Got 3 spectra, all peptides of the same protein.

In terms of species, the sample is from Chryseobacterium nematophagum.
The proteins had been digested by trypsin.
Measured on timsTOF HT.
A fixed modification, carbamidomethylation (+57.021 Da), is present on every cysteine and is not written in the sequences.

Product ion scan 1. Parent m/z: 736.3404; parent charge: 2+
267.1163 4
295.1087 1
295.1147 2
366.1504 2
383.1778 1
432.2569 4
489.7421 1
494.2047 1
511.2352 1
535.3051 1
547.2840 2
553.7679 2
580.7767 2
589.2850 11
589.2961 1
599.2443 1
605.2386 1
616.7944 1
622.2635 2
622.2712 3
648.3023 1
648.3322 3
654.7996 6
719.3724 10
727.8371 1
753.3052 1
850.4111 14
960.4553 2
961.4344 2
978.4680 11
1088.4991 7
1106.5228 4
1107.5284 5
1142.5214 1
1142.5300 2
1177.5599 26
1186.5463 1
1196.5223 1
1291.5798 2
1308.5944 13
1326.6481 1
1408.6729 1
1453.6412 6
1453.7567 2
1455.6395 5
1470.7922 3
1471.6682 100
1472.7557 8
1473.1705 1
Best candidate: YMAQQMATDKER
Assignment confidence: almost certain
Close rivals: nothing close
What each peak is: precursor at 1471.6682 | y10 at 1177.5599 | y7 at 850.4111 | y11 at 1308.5944 | y8 at 978.4680 | y10++ at 589.2850 | y6 at 719.3724 | y9-H2O at 1088.4991 | y11++ at 654.7996 | y9 isotope at 1107.5284 | y9 at 1106.5228 | a2 at 267.1163 | y3 at 432.2569 | y5 at 648.3322 | y9++ at 553.7679 | y8-H2O at 960.4553 | y11-NH3 at 1291.5798 | b5 at 622.2635 | b3 at 366.1504 | y8-NH3 at 961.4344 | y4 at 547.2840 | y10-NH3++ at 580.7767 | b2 at 295.1087 | b4 at 494.2047 | b6 at 753.3052 | b5-NH3 at 605.2386 | precursor-NH3++ at 727.8371 | y8++ at 489.7421

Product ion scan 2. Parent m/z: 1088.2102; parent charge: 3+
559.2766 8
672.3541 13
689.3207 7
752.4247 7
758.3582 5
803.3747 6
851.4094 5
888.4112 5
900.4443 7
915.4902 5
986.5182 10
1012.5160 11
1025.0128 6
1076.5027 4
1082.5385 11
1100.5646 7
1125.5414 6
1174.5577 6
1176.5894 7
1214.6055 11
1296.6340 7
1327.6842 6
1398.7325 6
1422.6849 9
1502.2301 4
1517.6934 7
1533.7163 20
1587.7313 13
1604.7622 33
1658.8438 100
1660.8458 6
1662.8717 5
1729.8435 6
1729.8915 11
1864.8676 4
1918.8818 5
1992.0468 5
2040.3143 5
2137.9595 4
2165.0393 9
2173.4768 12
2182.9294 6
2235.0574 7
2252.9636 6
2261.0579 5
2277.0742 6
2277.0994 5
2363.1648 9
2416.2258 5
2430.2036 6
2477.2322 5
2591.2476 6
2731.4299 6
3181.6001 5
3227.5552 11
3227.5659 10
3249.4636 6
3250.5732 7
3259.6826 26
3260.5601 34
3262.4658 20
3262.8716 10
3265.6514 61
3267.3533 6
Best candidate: TTLDQLNNLYNDQAPYALNNAYYTEVIK
Assignment confidence: almost certain
Close rivals: nothing close
What each peak is: y14 at 1658.8438 | b14 at 1604.7622 | b13 at 1533.7163 | b14-NH3 at 1587.7313 | b6 at 672.3541 | y15 at 1729.8915 | precursor-NH3+++ at 1082.5385 | y10 at 1214.6055 | y8 at 986.5182 | y20 at 2363.1648 | b5 at 559.2766 | b10 at 1176.5894 | y6 at 752.4247 | y9 at 1100.5646 | b8 at 900.4443 | y12 at 1398.7325 | b20 at 2277.0742 | y22 at 2591.2476 | y11 at 1327.6842 | y19++ at 1125.5414 | b17-NH3 at 1918.8818 | y21 at 2477.2322 | y7 at 915.4902 | b16 at 1864.8676

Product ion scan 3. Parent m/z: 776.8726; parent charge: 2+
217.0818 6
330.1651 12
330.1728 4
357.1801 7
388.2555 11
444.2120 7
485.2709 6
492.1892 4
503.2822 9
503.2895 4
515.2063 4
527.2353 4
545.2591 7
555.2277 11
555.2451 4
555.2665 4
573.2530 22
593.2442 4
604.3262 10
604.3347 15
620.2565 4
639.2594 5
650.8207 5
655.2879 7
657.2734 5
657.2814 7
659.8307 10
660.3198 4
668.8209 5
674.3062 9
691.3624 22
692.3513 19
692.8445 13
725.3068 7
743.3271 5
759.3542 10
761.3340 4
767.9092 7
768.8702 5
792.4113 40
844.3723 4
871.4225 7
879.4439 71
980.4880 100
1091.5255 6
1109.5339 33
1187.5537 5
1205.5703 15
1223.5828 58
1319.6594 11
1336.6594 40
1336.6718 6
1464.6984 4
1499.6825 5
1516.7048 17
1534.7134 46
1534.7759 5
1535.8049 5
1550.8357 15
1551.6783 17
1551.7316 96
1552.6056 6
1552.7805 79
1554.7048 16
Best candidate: SEINETSTSTDIQK
Assignment confidence: almost certain
Close rivals: nothing close
What each peak is: y9 at 980.4880 | y8 at 879.4439 | y11 at 1223.5828 | y12 at 1336.6594 | y7 at 792.4113 | y10 at 1109.5339 | b5 at 573.2530 | y6 at 691.3624 | y11-H2O at 1205.5703 | b3 at 330.1651 | y3 at 388.2555 | y5 at 604.3262 | y12-H2O++ at 659.8307 | b6 at 674.3062 | y4 at 503.2822 | b4 at 444.2120 | a5 at 545.2591 | int(EIN) at 357.1801 | y10-H2O at 1091.5255 | b2 at 217.0818 | y4-H2O at 485.2709 | b6-NH3 at 657.2734 | b7-H2O at 743.3271 | b5-H2O at 555.2451 | b8-H2O at 844.3723 | y12-NH3++ at 660.3198 | b7 at 761.3340 | y10++ at 555.2665

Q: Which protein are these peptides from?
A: Dipeptidyl-peptidase (D1632_14850, A0A3M7L9F0).

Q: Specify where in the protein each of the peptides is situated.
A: TTLDQLNNLYNDQAPYALNNAYYTEVIK (361-388), SEINETSTSTDIQK (485-498), YMAQQMATDKER (548-559).

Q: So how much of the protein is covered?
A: In residues: 54 of 712, or 8%.